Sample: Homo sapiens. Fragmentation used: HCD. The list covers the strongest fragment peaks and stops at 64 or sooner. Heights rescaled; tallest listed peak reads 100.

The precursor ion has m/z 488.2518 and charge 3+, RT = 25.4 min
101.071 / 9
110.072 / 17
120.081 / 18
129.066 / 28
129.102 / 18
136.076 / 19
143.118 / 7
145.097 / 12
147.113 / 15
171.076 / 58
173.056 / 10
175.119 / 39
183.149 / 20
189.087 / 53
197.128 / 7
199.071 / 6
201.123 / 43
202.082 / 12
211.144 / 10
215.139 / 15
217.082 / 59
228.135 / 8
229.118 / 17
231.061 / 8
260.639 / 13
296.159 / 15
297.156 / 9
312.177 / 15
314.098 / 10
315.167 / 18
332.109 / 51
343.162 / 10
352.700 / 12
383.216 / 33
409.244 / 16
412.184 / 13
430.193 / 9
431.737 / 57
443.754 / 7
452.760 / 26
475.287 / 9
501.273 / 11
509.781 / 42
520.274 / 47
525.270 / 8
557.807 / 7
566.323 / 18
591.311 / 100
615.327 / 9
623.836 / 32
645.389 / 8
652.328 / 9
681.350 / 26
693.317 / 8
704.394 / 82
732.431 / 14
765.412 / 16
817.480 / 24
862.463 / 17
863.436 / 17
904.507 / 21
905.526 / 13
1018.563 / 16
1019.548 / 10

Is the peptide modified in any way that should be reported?
None.

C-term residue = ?
Residue: arginine (R).

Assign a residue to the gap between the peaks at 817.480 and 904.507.
Gap of 87.027 observed, consistent with residue mass 87.032 for serine (S).

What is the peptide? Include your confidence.
TDDLNSLIAHAHR (99%)

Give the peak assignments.
591.311 → y5
704.394 → y6
217.082 → b2
189.087 → a2
332.109 → b3
520.274 → y4
201.123 → int SL
509.781 → y9^2
175.119 → y1
383.216 → y3
623.836 → y11^2
681.350 → y12^2
452.760 → y8^2
817.480 → y7
904.507 → y8
566.323 → y10^2
315.167 → int LNS
229.118 → int DL
110.072 → imm H
1018.563 → y9
409.244 → y7^2
312.177 → y2
296.159 → y5^2
260.639 → y4^2
352.700 → y6^2
202.082 → int NS
501.273 → y9-17^2
314.098 → b3-18
343.162 → int DLN
430.193 → int DLNS
615.327 → y11-17^2
297.156 → int LNS-18
231.061 → int DD
228.135 → int LN
443.754 → y8-18^2
557.807 → y10-17^2
199.071 → b2-18

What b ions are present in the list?
b2 and b3.

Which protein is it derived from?
MICOS complex subunit MIC60 (IMMT, Q16891), residues 398 to 410.

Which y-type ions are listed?
y1, y2, y3, y4, y5, y6, y7, y8, y9, y10, y11 and y12.